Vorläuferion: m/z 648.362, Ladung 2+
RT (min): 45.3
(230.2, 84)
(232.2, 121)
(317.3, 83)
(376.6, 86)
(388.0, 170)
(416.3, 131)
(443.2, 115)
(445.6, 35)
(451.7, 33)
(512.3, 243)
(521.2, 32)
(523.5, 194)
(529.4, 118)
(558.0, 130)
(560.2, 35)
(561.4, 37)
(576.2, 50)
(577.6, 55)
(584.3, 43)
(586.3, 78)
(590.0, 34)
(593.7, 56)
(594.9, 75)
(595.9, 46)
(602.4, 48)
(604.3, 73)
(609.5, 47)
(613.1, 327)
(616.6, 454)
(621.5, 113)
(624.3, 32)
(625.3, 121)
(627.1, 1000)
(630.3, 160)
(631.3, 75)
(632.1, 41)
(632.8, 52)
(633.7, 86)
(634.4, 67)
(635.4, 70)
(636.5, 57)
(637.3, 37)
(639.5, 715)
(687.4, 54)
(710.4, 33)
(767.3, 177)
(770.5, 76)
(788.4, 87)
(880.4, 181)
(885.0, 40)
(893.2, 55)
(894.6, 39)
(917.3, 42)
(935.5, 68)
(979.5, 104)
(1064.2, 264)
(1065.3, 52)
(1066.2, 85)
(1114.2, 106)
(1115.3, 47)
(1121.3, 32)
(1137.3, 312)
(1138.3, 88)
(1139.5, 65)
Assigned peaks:
| m/z | ion |
|---|---|
| 639.5 | prec-H2O 2+ |
| 880.4 | y8 |
| 767.3 | y7 |
| 416.3 | b2 |
| 232.2 | y2 |
| 529.4 | b3 |
| 979.5 | y9 |
| 788.4 | b6 |
| 317.3 | b1 |
| 586.3 | b4 |
| 770.5 | b6-H2O |
| 935.5 | b7 |
| 687.4 | b5 |
| 609.5 | y5 |
| 710.4 | y6 |
Suggested sequence: [TMT6plex]-SVIGTTFEGR (prob. 99%)
Formula: C54[13C]4H95N14[15N]O18
Monoisotopic mass: 1294.7084 Da
Bond coverage: 8 of 9
Precursor neutral mass: 1294.709 Da

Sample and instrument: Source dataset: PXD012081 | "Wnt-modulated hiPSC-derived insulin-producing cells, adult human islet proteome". Source organism: Homo sapiens. Recorded for this sample: run type: fraction series; material: hiPSC-derived pancreatic endocrine cells and adult pancreatic islets (mixed in TMT pool); extract: basic pH reversed-phase peptide fraction. Digest: trypsin. Instrument and fragmentation method: Orbitrap Fusion, CID. Low-resolution MS/MS; allow 0.5 m/z on fragment masses.